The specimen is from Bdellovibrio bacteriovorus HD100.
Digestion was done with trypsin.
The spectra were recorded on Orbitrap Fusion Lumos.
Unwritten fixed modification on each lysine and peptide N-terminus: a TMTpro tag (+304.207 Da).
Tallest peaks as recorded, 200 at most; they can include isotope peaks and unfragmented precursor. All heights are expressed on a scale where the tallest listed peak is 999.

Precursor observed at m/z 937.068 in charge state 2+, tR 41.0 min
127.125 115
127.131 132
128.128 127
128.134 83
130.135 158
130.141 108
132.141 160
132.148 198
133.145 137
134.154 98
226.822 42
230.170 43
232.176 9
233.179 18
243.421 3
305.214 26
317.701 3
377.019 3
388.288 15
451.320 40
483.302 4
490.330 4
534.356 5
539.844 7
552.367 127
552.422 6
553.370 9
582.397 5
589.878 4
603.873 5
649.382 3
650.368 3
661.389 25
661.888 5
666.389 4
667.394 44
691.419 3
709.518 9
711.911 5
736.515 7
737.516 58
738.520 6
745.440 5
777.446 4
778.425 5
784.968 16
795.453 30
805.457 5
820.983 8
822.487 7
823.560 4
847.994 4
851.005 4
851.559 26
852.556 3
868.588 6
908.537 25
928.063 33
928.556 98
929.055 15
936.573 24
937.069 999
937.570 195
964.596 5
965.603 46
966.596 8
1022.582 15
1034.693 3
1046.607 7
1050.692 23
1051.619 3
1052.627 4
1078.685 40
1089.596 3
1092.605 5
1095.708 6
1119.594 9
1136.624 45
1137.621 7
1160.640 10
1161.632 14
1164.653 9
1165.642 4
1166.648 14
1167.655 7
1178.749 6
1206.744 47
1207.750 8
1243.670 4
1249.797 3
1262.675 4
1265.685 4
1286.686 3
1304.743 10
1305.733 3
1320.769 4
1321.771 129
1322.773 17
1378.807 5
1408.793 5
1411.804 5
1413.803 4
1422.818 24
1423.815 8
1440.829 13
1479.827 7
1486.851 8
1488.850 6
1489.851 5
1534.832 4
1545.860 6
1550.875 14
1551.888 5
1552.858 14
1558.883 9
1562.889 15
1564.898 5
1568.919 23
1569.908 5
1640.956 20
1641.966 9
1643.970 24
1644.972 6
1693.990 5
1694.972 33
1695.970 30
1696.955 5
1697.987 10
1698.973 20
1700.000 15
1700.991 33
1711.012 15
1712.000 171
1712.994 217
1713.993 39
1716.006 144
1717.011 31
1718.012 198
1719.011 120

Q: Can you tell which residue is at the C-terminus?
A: Lysine, symbol K.

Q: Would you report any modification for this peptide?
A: No modification to report.

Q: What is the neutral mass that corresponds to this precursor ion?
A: 1872.121 Da, calculated as (m/z − 1.00728) × 2.

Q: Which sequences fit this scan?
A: KNNLQDTK
Est. probability: 99%

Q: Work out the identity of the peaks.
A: 127.125 reporter ion | 127.131 reporter ion | 128.128 reporter ion | 128.134 reporter ion | 130.135 reporter ion | 130.141 reporter ion | 132.141 reporter ion | 132.148 reporter ion | 133.145 reporter ion | 134.154 reporter ion | 305.214 intact tag | 451.320 y1 | 534.356 y2-H2O | 539.844 b4 2+ | 552.367 y2 | 553.370 y2 isotope | 603.873 b5 2+ | 649.382 y3-H2O | 650.368 y3-NH3 | 661.389 b6 2+ | 661.888 b6 2+ isotope | 667.394 y3 | 709.518 a1 | 711.911 b7 2+ | 737.516 b1 | 738.520 b1 isotope | 777.446 y4-H2O | 778.425 y4-NH3 | 795.453 y4 | 823.560 a2 | 851.559 b2 | 852.556 b2 isotope | 908.537 y5 | 928.063 prec-H2O 2+ | 928.556 prec-NH3 2+ | 929.055 prec-NH3 2+ isotope | 937.069 prec 2+ | 937.570 prec 2+ isotope | 965.603 b3 | 1022.582 y6 | 1050.692 a4 | 1078.685 b4 | 1119.594 y7-NH3 | 1136.624 y7 | 1137.621 y7 isotope | 1178.749 a5 | 1206.744 b5 | 1207.750 b5 isotope | 1304.743 b6-NH3 | 1321.771 b6 | 1322.773 b6 isotope | 1422.818 b7 | 1423.815 b7 isotope

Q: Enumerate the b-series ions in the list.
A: b1, b2, b3, b4, b5, b6 and b7.

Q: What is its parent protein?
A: DM2 domain-containing protein (Bd1337, Q6MNC2), residues 98 to 105.